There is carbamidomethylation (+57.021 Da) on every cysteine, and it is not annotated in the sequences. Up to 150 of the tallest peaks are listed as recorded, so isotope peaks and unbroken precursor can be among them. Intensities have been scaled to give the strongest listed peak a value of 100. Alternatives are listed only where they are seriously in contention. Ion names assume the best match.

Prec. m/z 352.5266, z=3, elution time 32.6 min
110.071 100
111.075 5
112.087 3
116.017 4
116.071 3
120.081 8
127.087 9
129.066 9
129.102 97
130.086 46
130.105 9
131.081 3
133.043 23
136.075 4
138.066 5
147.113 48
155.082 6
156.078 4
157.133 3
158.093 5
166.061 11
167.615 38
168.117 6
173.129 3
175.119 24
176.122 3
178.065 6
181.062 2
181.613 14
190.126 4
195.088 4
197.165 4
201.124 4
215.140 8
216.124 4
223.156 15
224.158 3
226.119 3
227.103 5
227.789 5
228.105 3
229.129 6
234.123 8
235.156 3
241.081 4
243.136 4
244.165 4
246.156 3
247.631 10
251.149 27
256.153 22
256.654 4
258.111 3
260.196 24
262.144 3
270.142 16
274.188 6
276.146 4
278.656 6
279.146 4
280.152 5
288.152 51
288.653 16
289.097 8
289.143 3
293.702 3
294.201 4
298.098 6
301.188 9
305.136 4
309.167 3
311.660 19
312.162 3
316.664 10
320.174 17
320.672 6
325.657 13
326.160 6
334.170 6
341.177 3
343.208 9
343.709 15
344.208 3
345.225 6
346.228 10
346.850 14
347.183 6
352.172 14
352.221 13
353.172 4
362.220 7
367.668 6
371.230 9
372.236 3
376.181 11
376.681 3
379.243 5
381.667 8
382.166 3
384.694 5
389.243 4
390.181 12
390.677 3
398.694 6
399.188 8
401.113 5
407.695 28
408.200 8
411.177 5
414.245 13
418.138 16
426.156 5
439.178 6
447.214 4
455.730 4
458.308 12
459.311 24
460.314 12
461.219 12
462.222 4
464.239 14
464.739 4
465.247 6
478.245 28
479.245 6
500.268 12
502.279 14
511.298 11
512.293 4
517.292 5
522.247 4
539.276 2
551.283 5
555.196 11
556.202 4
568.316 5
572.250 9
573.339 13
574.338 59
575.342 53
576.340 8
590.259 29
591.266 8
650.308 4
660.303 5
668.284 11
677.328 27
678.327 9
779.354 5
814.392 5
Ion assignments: imm. H = 110.071; y1-H2O = 129.102; y1 = 147.113; y1-NH3 = 130.086; y6 2+ = 407.695; y5 = 677.328; y2 = 260.196; imm. C(cam) = 133.043; internal CQE = 418.138; b4 2+ = 270.142; y7 2+ = 464.239; p-NH3 3+ = 346.850; b3-NH3 2+ = 181.613; b5-NH3 2+ = 325.657; y4-NH3 = 500.268; b6-NH3 2+ = 390.181; internal HCQE = 555.196; y3-H2O = 371.230; y1-H2O iso1 = 130.105; y5 iso1 = 678.327; y6-NH3 2+ = 399.188; y6 2+ iso1 = 408.200; b3-NH3 = 362.220; b5-NH3 2+ iso1 = 326.160; b6 2+ = 398.694; p-NH3 3+ iso1 = 347.183; b5 2+ = 334.170; b6-NH3 = 779.354; b3 = 379.243; y6 = 814.392; imm. H iso1 = 111.075; internal HCQ = 426.156; y5-NH3 = 660.303; y4 = 517.292; y7-NH3 2+ = 455.730; b3 2+ = 190.126; b4-NH3 = 522.247; y3 = 389.243; y7 2+ iso1 = 464.739; b5-NH3 = 650.308; internal HCQE iso1 = 556.202; y3-H2O iso1 = 372.236; b4 = 539.276
Best candidate: KLHCQELK, confident
Precursor error: -1.3 ppm; Intensity explained: 40%; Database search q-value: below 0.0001; Protein match: Guanine nucleotide-binding protein-like 3 (Gnl3, Q8CI11); Residues: 126-133; Taxon: Mus musculus; Observed mass: 1054.558 Da

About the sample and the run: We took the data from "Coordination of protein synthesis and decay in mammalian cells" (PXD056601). Source species: Mus musculus. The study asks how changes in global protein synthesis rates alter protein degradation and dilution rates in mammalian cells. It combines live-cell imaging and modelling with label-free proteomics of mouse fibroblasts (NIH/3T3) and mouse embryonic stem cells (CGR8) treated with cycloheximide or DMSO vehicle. The protein sample was treated with trypsin for digestion. Fragmentation was carried out by HCD, with Orbitrap Exploris 480 as the instrument.